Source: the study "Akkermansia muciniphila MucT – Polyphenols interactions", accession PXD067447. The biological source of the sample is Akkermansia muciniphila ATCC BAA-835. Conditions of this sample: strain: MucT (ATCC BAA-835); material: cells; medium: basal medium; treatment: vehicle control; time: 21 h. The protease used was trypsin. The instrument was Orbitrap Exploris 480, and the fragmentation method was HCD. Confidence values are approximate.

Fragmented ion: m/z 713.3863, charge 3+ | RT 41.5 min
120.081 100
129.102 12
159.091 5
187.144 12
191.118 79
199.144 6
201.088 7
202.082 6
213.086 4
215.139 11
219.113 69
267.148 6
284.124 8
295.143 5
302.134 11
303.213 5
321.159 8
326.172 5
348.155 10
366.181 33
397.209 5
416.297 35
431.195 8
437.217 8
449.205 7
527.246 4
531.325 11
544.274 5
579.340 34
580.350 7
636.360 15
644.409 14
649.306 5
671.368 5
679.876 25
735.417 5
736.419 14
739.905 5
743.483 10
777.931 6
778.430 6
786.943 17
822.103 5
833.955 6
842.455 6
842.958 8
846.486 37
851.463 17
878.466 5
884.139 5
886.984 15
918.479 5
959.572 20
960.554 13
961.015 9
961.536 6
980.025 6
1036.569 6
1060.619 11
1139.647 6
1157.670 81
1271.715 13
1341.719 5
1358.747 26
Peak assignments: {"y2 +RK": 303.21, "y3 +I": 416.30, "y4 +D": 531.33, "y5 +L": 644.41, "y6 +V": 743.48, "y7 +C": 846.49, "y8 +L": 959.57, "y9 +T": 1060.62, "y10 +P": 1157.67, "y10++": 579.34, "y11 +N": 1271.72, "y11++": 636.36, "y12 +S": 1358.75, "y12++": 679.88, "y13++ +I": 736.42, "y14++ +T": 786.94, "y15++ +E": 851.46, "y16++ +A": 886.98, "b2 +AF": 219.11, "b3 +F": 366.18, "b4 +A": 437.22, "y1-H2O": 129.10, "y12-NH3": 1341.72, "y12-NH3++": 671.37, "y14-H2O++": 777.93, "y14-NH3++": 778.43, "y15-H2O++": 842.46, "y15-NH3++": 842.96, "y16-NH3++": 878.47, "a2": 191.12, "TI-CO internal": 187.14, "AE internal": 201.09, "SN internal": 202.08, "TI internal": 215.14, "FF-CO internal": 267.15, "AET-H2O internal": 284.12, "FF internal": 295.14, "AET internal": 302.13, "FAE internal": 348.16, "CVLD internal": 431.20, "FAET internal": 449.21, "Imm-F": 120.08}
Sequence: AFFAETISNPTLCVLDIRK (prob. 99%)
Modified residues: none
Formula: C97H156N24O28S
Monoisotopic mass: 2137.1242 Da
Precursor mass error: +6.0 ppm
Bonds covered: 16 of 18
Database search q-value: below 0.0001
Protein: O-acetylhomoserine/O-acetylserine sulfhydrylase (Amuc_0790, B2UQ89)
Position in protein: 154-172
Protein's organism: Akkermansia muciniphila
Residues whose order the peaks leave open: A1-F2, R18-K19